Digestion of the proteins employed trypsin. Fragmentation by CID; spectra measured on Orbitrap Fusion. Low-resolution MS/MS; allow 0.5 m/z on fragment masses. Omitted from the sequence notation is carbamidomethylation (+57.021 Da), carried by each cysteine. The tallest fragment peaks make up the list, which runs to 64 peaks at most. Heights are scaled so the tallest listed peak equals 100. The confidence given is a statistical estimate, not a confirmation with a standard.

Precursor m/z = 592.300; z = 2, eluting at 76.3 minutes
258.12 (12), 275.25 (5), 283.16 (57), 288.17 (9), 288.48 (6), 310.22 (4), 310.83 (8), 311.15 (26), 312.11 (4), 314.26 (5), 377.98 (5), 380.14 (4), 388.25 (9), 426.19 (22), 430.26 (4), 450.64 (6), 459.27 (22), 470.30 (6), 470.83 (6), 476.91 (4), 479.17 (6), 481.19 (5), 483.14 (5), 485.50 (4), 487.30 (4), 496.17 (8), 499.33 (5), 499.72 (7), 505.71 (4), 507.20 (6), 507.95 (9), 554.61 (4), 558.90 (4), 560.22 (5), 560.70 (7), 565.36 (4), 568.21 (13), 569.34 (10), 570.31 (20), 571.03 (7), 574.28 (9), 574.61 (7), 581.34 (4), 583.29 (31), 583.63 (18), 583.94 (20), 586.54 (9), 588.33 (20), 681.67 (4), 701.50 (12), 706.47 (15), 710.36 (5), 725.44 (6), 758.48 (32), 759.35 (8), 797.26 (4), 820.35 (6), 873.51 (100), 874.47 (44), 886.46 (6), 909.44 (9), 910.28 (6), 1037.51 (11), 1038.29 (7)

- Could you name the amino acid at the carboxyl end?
  Lysine (K)

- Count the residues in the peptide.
  The peptide is 10 residues long.

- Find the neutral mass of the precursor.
  By the relation M = (m/z − 1.00728) × 2, M is 1182.585 Da.

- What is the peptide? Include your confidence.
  {"FYDGIEALQK": 0.99}

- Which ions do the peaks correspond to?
  - y2+ +QK, 275.25
- y3+ +L, 388.25
- y4+ +A, 459.27
- y5+ +E, 588.33
- y6+ +I, 701.50
- y7+ +G, 758.48
- y8+ +D, 873.51
- b2+ +FY, 311.15
- b3+ +D, 426.19
- b4+ +G, 483.14
- b6+ +IE, 725.44
- b8+ +AL, 909.44
- b9+ +Q, 1037.51
- y2-NH3+, 258.12
- y5-H2O+, 570.31
- a2+, 283.16
- parent-H2O++, 583.29
- y7+ 13C, 759.35
- y8+ 13C, 874.47
- b8+ 13C, 910.28

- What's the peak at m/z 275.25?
  The ion y2+ accounts for m/z 275.25: the last 2 residues (QK), charge 1+.